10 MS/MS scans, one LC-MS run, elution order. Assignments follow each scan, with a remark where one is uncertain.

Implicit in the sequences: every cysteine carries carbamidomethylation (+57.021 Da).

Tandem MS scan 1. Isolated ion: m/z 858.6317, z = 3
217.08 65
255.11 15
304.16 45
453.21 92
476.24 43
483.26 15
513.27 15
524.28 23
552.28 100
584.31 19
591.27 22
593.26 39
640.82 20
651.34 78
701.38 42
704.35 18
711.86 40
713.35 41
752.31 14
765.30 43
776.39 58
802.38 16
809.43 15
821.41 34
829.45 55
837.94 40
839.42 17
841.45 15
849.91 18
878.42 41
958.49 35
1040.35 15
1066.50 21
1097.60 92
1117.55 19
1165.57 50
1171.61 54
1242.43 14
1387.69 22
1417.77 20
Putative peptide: GSCTSSDNVCDFSDDCGDSSDER picked at isotope +2
Probability: 55%
Peak annotations:
217.08 65 ?
255.11 15 ?
304.16 45 y2
453.21 92 ?
476.24 43 ?
483.26 15 ?
513.27 15 ?
524.28 23 ?
552.28 100 ?
584.31 19 ?
591.27 22 ?
593.26 39 y5
640.82 20 ?
651.34 78 ?
701.38 42 ?
704.35 18 ?
711.86 40 ?
713.35 41 ?
752.31 14 ?
765.30 43 y7
776.39 58 ?
802.38 16 ?
809.43 15 ?
821.41 34 ?
829.45 55 ?
837.94 40 ?
839.42 17 ?
841.45 15 ?
849.91 18 ?
878.42 41 ?
958.49 35 ?
1040.35 15 y9
1066.50 21 ?
1097.60 92 ?
1117.55 19 ?
1165.57 50 ?
1171.61 54 ?
1242.43 14 y11
1387.69 22 ?
1417.77 20 ?

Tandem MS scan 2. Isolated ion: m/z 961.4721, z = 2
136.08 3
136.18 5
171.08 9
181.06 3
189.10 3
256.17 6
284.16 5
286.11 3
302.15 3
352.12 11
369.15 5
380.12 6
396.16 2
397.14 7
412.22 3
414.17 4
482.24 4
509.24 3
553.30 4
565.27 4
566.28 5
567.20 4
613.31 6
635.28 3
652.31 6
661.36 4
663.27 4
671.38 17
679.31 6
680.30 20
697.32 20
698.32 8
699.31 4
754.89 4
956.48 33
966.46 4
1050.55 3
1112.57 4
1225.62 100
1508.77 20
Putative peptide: GANGNP[Oxidation]GIP[Oxidation]GVP[Oxidation]GDAGLTGPR
Probability: 40%
Peak annotations:
136.08 3 ?
136.18 5 ?
171.08 9 int P[Oxidation]G
181.06 3 ?
189.10 3 ?
256.17 6 ?
284.16 5 int P[Oxidation]GI
286.11 3 int NGN
302.15 3 ?
352.12 11 ?
369.15 5 ?
380.12 6 ?
396.16 2 b5-H2O
397.14 7 b5-NH3
412.22 3 ?
414.17 4 b5
482.24 4 ?
509.24 3 ?
553.30 4 int P[Oxidation]GIP[Oxidation]GV
565.27 4 ?
566.28 5 ?
567.20 4 ?
613.31 6 y13 2+
635.28 3 ?
652.31 6 ?
661.36 4 ?
663.27 4 ?
671.38 17 y7
679.31 6 b8-H2O
680.30 20 b8-NH3
697.32 20 b8
698.32 8 ?
699.31 4 ?
754.89 4 y16 2+
956.48 33 y10
966.46 4 b11
1050.55 3 ?
1112.57 4 y12
1225.62 100 y13
1508.77 20 y16

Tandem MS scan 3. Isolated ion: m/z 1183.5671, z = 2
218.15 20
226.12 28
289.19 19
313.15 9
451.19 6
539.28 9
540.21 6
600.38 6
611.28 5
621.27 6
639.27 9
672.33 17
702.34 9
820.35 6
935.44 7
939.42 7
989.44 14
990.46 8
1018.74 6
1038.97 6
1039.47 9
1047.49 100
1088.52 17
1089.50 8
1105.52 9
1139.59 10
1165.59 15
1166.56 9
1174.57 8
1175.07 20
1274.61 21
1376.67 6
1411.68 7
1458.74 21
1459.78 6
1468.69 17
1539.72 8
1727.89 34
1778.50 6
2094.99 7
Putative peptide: SAIPQSGNAAGHWVASEYSYAAK picked at isotope +1
Probability: 99%
Calculated mass: 2364.1135 Da
Bond coverage: 11 of 22
Peak annotations:
218.15 20 y2
226.12 28 int PQ
289.19 19 y3
313.15 9 int PQS
451.19 6 ?
539.28 9 y5
540.21 6 ?
600.38 6 ?
611.28 5 ?
621.27 6 ?
639.27 9 ?
672.33 17 ?
702.34 9 y6
820.35 6 ?
935.44 7 ?
939.42 7 ?
989.44 14 ?
990.46 8 ?
1018.74 6 ?
1038.97 6 b20 2+
1039.47 9 b20 2+ M+1
1047.49 100 y20 2+
1088.52 17 y10
1089.50 8 ?
1105.52 9 ?
1139.59 10 ?
1165.59 15 ?
1166.56 9 ?
1174.57 8 ?
1175.07 20 ?
1274.61 21 y11
1376.67 6 b14
1411.68 7 y12
1458.74 21 ?
1459.78 6 ?
1468.69 17 y13
1539.72 8 y14
1727.89 34 ?
1778.50 6 ?
2094.99 7 ?

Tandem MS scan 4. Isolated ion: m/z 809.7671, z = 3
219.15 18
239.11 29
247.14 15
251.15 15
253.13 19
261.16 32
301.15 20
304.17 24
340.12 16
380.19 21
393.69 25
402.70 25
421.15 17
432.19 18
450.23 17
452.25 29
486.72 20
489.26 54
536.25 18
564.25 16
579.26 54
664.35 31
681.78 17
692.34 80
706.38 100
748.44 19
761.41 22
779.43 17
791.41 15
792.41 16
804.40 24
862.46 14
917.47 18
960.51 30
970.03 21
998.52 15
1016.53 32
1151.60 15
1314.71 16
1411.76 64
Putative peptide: HTHIPMSIVPPEKPDGLGFINK
Probability: 90%
Calculated mass: 2426.2780 Da
Error: +0.6 ppm
Bond coverage: 9 of 21
Peak annotations:
219.15 18 ?
239.11 29 b2
247.14 15 ?
251.15 15 int HI
253.13 19 ?
261.16 32 y2
301.15 20 ?
304.17 24 ?
340.12 16 ?
380.19 21 ?
393.69 25 b7-H2O 2+
402.70 25 b7 2+
421.15 17 ?
432.19 18 ?
450.23 17 b8-H2O 2+
452.25 29 int PPEK
486.72 20 ?
489.26 54 b4
536.25 18 ?
564.25 16 ?
579.26 54 ?
664.35 31 ?
681.78 17 ?
692.34 80 ?
706.38 100 y13 2+
748.44 19 y7
761.41 22 ?
779.43 17 ?
791.41 15 ?
792.41 16 ?
804.40 24 ?
862.46 14 ?
917.47 18 b8
960.51 30 y9
970.03 21 y18 2+
998.52 15 b9-H2O
1016.53 32 b9
1151.60 15 ?
1314.71 16 y12
1411.76 64 y13

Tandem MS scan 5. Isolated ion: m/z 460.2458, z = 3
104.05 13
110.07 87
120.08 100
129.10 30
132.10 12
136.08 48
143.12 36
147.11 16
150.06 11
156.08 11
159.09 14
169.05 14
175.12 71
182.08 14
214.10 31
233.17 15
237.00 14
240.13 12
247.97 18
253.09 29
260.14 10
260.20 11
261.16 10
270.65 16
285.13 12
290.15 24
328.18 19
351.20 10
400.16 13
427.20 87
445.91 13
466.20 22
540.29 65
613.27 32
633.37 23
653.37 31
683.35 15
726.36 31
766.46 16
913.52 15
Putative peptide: [Carbamyl]-GLDHFIIIHDR
Probability: 85%
Calculated mass: 1377.7153 Da
Error: +0.2 ppm
Bond coverage: 7 of 10
Peak annotations:
104.05 13 ?
110.07 87 imm(H)
120.08 100 imm(F)
129.10 30 ?
132.10 12 ?
136.08 48 ?
143.12 36 ?
147.11 16 ?
150.06 11 ?
156.08 11 ?
159.09 14 ?
169.05 14 ?
175.12 71 y1
182.08 14 ?
214.10 31 y3 2+
233.17 15 int FI-CO
237.00 14 ?
240.13 12 ?
247.97 18 ?
253.09 29 int DH
260.14 10 ?
260.20 11 ?
261.16 10 int FI
270.65 16 y4 2+
285.13 12 int HF
290.15 24 y2
328.18 19 ?
351.20 10 ?
400.16 13 int DHF
427.20 87 y3
445.91 13 ?
466.20 22 b4
540.29 65 y4
613.27 32 b5
633.37 23 ?
653.37 31 y5
683.35 15 ?
726.36 31 b6
766.46 16 y6
913.52 15 y7

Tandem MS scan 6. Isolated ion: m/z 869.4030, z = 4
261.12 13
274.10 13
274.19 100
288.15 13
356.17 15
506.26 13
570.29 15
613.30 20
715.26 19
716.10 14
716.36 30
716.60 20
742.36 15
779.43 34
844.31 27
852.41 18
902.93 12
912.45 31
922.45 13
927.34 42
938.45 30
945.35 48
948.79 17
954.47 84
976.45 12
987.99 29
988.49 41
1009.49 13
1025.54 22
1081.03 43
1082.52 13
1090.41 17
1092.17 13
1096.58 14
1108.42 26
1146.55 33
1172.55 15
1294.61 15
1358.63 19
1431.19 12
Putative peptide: SLSPYFWYSDHVGNPHQVWYDDPSSLTFK picked at isotope +2
Probability: 45%
Competing matches: SLSPYFWYSDHVGN[Deamidated]PHQVWYDDPSSLTFK picked at isotope +1 (10%)
The extra dalton could be deamidation or an isotope peak.
Peak annotations under the best match:
261.12 13 ?
274.10 13 ?
274.19 100 ?
288.15 13 b3
356.17 15 ?
506.26 13 ?
570.29 15 ?
613.30 20 ?
715.26 19 ?
716.10 14 ?
716.36 30 ?
716.60 20 ?
742.36 15 ?
779.43 34 y7
844.31 27 ?
852.41 18 ?
902.93 12 ?
912.45 31 ?
922.45 13 ?
927.34 42 ?
938.45 30 ?
945.35 48 ?
948.79 17 ?
954.47 84 ?
976.45 12 ?
987.99 29 ?
988.49 41 ?
1009.49 13 y9
1025.54 22 ?
1081.03 43 ?
1082.52 13 ?
1090.41 17 ?
1092.17 13 ?
1096.58 14 ?
1108.42 26 ?
1146.55 33 ?
1172.55 15 y10
1294.61 15 ?
1358.63 19 y11
1431.19 12 ?

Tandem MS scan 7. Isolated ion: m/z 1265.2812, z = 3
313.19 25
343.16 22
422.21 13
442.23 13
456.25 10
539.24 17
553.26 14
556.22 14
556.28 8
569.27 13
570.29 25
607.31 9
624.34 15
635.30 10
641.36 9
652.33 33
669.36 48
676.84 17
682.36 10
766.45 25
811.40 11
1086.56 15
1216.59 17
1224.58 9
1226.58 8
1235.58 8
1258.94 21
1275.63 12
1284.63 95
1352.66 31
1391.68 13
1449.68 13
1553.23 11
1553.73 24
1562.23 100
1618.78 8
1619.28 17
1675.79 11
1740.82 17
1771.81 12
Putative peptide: VNVENLPEDVDPALREEYLEDHEFKELFGMSK picked at isotope +2
Probability: 90%
Calculated mass: 3790.8036 Da
Bond coverage: 12 of 31
Peak annotations:
313.19 25 b3
343.16 22 int NVE
422.21 13 y4
442.23 13 b4
456.25 10 int VENL
539.24 17 b5-NH3
553.26 14 ?
556.22 14 int PEDVD
556.28 8 ?
569.27 13 y5
570.29 25 ?
607.31 9 ?
624.34 15 ?
635.30 10 ?
641.36 9 a6
652.33 33 b6-NH3
669.36 48 b6
676.84 17 y11 2+
682.36 10 y6
766.45 25 ?
811.40 11 y7
1086.56 15 y9
1216.59 17 ?
1224.58 9 b11
1226.58 8 ?
1235.58 8 ?
1258.94 21 precursor-NH3 3+
1275.63 12 y21-H2O 2+
1284.63 95 y21 2+
1352.66 31 y11
1391.68 13 y23 2+
1449.68 13 y12-H2O
1553.23 11 y26-H2O 2+
1553.73 24 y26-NH3 2+
1562.23 100 y26 2+
1618.78 8 y27 2+
1619.28 17 y27 2+ M+1
1675.79 11 y28 2+
1740.82 17 ?
1771.81 12 ?

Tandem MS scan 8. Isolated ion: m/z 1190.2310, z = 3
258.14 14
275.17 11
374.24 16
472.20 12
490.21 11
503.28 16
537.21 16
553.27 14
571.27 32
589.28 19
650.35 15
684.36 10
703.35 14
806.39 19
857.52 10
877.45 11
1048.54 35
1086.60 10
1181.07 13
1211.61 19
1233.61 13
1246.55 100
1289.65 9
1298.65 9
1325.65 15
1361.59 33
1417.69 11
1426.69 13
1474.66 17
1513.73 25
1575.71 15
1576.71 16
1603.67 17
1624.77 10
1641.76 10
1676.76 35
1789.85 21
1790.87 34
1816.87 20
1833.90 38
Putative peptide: DVDDEETWINEKEPLLQSTNYGNNLFEVQK picked at isotope +1
Probability: 85%
Calculated mass: 3566.6689 Da
Bond coverage: 11 of 29
Peak annotations:
258.14 14 y2-NH3
275.17 11 y2
374.24 16 y3
472.20 12 ?
490.21 11 ?
503.28 16 y4
537.21 16 ?
553.27 14 ?
571.27 32 ?
589.28 19 ?
650.35 15 y5
684.36 10 ?
703.35 14 ?
806.39 19 ?
857.52 10 ?
877.45 11 ?
1048.54 35 y9
1086.60 10 ?
1181.07 13 ?
1211.61 19 y10
1233.61 13 ?
1246.55 100 ?
1289.65 9 y22 2+
1298.65 9 ?
1325.65 15 y11
1361.59 33 ?
1417.69 11 ?
1426.69 13 y12
1474.66 17 ?
1513.73 25 y13
1575.71 15 ?
1576.71 16 ?
1603.67 17 b13
1624.77 10 y14-NH3
1641.76 10 ?
1676.76 35 ?
1789.85 21 ?
1790.87 34 ?
1816.87 20 ?
1833.90 38 ?

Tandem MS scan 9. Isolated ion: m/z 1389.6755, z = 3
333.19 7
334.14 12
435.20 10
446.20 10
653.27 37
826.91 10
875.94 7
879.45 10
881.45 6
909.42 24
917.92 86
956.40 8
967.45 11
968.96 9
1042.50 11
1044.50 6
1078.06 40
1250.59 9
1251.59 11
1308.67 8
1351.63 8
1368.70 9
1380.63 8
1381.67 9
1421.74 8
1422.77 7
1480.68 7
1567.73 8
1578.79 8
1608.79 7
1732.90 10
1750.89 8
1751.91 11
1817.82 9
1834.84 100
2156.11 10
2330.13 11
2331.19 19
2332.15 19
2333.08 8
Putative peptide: TLEETGVLHQSLIDDVFGEFVPGNSQTQQDLLSMMER picked at isotope +3
Probability: 90%
Calculated mass: 4162.9827 Da
Bond coverage: 11 of 36
Peak annotations:
333.19 7 ?
334.14 12 int FGE
435.20 10 y3
446.20 10 ?
653.27 37 y5
826.91 10 ?
875.94 7 b16 2+
879.45 10 y7
881.45 6 ?
909.42 24 y16-NH3 2+
917.92 86 y16 2+
956.40 8 ?
967.45 11 y17 2+
968.96 9 ?
1042.50 11 b19 2+
1044.50 6 ?
1078.06 40 ?
1250.59 9 y10
1251.59 11 y10 M+1
1308.67 8 b12
1351.63 8 y11
1368.70 9 ?
1380.63 8 ?
1381.67 9 ?
1421.74 8 b13
1422.77 7 ?
1480.68 7 ?
1567.73 8 ?
1578.79 8 ?
1608.79 7 ?
1732.90 10 b16-H2O
1750.89 8 b16
1751.91 11 ?
1817.82 9 y16-NH3
1834.84 100 y16
2156.11 10 ?
2330.13 11 b21
2331.19 19 ?
2332.15 19 ?
2333.08 8 ?

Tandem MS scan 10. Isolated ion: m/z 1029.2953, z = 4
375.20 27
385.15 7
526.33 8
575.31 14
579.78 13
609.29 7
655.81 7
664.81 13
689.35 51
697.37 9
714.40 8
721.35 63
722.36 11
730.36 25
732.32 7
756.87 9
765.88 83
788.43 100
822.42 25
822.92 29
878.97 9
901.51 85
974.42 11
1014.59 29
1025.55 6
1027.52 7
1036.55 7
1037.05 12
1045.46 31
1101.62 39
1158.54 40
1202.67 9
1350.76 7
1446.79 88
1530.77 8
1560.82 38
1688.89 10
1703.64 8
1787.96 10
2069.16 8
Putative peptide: EAAMESLNQAISTLALLDVAGAGVVQNPFTSLIVNSIAER picked at isotope +1
Probability: 90%
Calculated mass: 4112.1464 Da
Bond coverage: 17 of 39
Peak annotations:
375.20 27 y3
385.15 7 b4-H2O
526.33 8 ?
575.31 14 y5
579.78 13 ?
609.29 7 ?
655.81 7 ?
664.81 13 ?
689.35 51 y6
697.37 9 ?
714.40 8 ?
721.35 63 ?
722.36 11 ?
730.36 25 ?
732.32 7 b7
756.87 9 ?
765.88 83 ?
788.43 100 y7
822.42 25 ?
822.92 29 ?
878.97 9 ?
901.51 85 y8
974.42 11 b9
1014.59 29 y9
1025.55 6 ?
1027.52 7 ?
1036.55 7 y20 2+
1037.05 12 y20 2+ M+1
1045.46 31 b10
1101.62 39 y10
1158.54 40 b11
1202.67 9 y11
1350.76 7 ?
1446.79 88 y13
1530.77 8 ?
1560.82 38 y14
1688.89 10 y15
1703.64 8 ?
1787.96 10 y16
2069.16 8 ?

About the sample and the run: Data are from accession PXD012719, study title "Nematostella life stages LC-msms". This sample is of Nematostella vectensis origin. The enzyme used for digestion was trypsin. Peptides were fragmented with HCD and the spectra were recorded on Q Exactive.